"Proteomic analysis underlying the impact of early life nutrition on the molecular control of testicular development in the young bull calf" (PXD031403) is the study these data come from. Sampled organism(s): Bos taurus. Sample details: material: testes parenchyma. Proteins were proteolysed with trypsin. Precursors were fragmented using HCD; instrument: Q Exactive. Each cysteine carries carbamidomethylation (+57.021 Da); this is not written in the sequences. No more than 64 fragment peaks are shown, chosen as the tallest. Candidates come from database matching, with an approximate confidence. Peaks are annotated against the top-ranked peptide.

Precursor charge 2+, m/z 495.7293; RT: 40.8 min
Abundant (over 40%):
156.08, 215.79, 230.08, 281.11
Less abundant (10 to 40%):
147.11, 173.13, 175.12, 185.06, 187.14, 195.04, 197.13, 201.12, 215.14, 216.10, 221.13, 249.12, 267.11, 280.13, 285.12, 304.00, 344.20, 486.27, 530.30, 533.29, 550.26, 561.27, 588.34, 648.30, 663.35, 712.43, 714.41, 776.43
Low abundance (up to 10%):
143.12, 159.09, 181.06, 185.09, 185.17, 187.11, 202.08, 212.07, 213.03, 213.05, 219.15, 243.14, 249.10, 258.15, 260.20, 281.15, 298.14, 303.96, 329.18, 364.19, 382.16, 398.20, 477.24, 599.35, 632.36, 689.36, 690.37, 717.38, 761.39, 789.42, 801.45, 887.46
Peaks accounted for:
230.08: b2
156.08: y1
648.30: y5
561.27: y4
285.12: y2
267.11: y2-H2O
398.20: y3
212.07: b2-H2O
202.08: a2
213.05: b2-NH3
761.39: y6
364.19: LSY internal
Matches:
1. DNLSYIEH [secure, 99%]
Formula: C43H63N11O16
Theoretical neutral mass: 989.4454 Da
Precursor error: -1.4 ppm
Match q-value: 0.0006
Peptide ends: one end was not made by the enzyme
Order taken from the database: D1-N2